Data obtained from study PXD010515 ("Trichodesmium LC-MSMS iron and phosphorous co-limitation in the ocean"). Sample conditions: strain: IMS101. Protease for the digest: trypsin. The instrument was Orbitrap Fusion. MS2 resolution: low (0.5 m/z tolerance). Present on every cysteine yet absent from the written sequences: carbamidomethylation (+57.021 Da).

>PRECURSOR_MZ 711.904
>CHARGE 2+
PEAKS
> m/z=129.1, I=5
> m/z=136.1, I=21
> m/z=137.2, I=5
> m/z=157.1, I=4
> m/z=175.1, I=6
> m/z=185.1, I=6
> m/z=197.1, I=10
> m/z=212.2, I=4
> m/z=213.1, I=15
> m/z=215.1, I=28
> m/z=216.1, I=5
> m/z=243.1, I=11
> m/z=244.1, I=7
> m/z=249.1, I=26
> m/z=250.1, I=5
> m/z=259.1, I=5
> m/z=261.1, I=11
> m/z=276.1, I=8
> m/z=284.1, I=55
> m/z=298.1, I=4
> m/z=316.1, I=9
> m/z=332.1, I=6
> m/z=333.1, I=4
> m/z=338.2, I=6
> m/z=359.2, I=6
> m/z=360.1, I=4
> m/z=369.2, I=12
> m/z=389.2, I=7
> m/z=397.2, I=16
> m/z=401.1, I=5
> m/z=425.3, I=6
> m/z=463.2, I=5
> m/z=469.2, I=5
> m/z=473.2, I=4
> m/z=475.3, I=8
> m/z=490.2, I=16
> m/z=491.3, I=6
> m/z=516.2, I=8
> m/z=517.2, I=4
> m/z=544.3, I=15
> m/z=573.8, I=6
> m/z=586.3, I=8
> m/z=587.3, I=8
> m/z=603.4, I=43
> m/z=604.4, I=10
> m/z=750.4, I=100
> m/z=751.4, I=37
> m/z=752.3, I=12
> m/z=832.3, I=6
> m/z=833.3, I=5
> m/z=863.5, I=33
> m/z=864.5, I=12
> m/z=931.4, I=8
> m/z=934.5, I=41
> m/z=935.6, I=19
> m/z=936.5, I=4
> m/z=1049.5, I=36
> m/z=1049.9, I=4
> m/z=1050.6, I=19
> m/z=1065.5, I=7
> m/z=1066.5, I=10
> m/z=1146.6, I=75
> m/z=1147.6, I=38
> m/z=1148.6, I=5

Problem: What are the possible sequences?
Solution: {"LYPDALFITITR": "99%"}

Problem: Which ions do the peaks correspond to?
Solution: 175.1 (y1+), 276.1 (y2+), 389.2 (y3+), 490.2 (y4+), 603.4 (y5+), 750.4 (y6+), 863.5 (y7+), 934.5 (y8+), 1049.5 (y9+), 1146.6 (y10+), 573.8 (y10++), 157.1 (y1-H2O+), 473.2 (y4-NH3+), 586.3 (y5-NH3+), 249.1 (a2+), 136.1 (Y immonium), 491.3 (y4+ iso1), 604.4 (y5+ iso1), 751.4 (y6+ iso1), 864.5 (y7+ iso1), 935.6 (y8+ iso1)

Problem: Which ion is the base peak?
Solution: The annotation at m/z 750.4 is y6+, which stands for the last 6 residues (FITITR), charge 1+.